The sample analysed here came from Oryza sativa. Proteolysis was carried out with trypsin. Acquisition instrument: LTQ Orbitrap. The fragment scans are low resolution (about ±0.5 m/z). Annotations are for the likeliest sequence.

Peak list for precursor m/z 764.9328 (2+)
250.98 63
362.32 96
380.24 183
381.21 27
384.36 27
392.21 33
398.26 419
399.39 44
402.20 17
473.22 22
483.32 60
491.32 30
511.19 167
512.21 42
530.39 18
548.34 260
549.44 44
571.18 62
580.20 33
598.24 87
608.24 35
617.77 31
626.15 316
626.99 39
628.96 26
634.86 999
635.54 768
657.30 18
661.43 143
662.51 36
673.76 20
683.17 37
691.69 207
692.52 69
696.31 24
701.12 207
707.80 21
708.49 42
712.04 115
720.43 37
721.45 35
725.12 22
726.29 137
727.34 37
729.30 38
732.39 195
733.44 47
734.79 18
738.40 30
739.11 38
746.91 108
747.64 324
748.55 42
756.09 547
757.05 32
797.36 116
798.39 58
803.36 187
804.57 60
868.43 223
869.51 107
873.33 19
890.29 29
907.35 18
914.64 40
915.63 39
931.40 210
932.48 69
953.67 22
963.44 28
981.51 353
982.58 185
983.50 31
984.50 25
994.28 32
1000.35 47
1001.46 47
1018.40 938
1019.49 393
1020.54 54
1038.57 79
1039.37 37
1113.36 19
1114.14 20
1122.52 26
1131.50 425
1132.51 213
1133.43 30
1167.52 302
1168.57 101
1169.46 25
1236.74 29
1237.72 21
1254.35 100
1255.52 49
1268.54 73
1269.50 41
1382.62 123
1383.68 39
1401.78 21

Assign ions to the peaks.
362.32: y3 +SKK, 548.34: y5 +GE, 661.43: y6 +L, 732.39: y7 +A, 803.36: y8 +A, 931.40: y9 +Q, 1018.40: y10 +S, 1131.50: y11 +L, 1268.54: y12 +H, 634.86: y12++, 398.26: b3 +FLH, 511.19: b4 +L, 598.24: b5 +S, 726.29: b6 +Q, 797.36: b7 +A, 868.43: b8 +A, 981.51: b9 +L, 1038.57: b10 +G, 1167.52: b11 +E, 1382.62: b13 +SK, 473.22: y4-H2O, 1001.46: y10-NH3, 380.24: b3-H2O, 580.20: b5-H2O, 963.44: b9-H2O, 691.69: b13++ or y13++, 756.09: p-H2O++, 381.21: b3-H2O M+1, 399.39: b3 M+1, 512.21: b4 M+1, 549.44: y5 M+1, 662.51: y6 M+1, 727.34: b6 M+1, 733.44: y7 M+1, 798.39: b7 M+1, 869.51: b8 M+1, 932.48: y9 M+1, 982.58: b9 M+1, 1019.49: y10 M+1, 1039.37: b10 M+1, 1132.51: y11 M+1, 1168.57: b11 M+1, 1269.50: y12 M+1, 1383.68: b13 M+1

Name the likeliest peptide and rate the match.
FLHLSQAALGESKK (prob. 99%)

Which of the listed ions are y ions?
y3, y5, y6, y7, y8, y9, y10, y11 and y12.

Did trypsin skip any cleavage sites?
1, after K13.

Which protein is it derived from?
Os05g0597100 protein (Os05g0597100, Q0DFD6), residues 23 to 36; it is shared, with other genes numbering 2.